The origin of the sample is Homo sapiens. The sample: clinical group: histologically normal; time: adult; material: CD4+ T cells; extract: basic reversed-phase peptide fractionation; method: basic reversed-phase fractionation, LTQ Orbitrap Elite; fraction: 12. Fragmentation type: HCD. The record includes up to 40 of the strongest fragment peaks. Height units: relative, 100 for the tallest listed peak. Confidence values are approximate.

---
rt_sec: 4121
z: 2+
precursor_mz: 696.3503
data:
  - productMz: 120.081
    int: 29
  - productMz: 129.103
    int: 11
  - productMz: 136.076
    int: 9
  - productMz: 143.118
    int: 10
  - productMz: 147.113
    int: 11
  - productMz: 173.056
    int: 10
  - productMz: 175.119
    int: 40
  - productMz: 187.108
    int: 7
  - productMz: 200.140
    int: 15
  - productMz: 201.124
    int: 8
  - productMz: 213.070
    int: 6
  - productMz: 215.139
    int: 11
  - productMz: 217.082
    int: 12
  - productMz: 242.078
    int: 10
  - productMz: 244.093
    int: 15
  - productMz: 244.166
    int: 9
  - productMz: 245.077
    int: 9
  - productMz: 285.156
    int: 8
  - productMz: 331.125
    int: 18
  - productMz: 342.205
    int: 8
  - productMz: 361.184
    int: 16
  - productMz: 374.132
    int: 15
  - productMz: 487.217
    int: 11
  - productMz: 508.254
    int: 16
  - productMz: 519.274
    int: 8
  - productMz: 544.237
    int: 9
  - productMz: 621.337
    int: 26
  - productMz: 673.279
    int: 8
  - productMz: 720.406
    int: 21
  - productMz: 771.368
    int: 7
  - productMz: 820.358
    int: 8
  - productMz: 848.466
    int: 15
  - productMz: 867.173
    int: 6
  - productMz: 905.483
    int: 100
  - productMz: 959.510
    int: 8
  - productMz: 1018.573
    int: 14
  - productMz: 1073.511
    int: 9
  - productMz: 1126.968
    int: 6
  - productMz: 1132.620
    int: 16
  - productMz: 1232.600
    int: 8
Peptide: [Carbamyl]-SENLGQVLFGER
Assignment confidence: near certain
Alternative assignments: none
Modified residues: carbamylation on the N-terminus | Precursor error: +1.4 ppm | Matched intensity: 63% | From protein: Transmembrane 9 superfamily member 2 (TM9SF2, Q99805) | Protein positions: 93-104 | Organism: Homo sapiens
Fragment matches:
  120.081 imm F
  175.119 y1
  242.078 b2-H2O
  244.093 int EN
  285.156 int NLG
  361.184 y3
  374.132 b3
  487.217 b4
  508.254 y4
  544.237 b5
  621.337 y5
  720.406 y6
  771.368 b7
  848.466 y7
  905.483 y8
  1018.573 y9
  1132.620 y10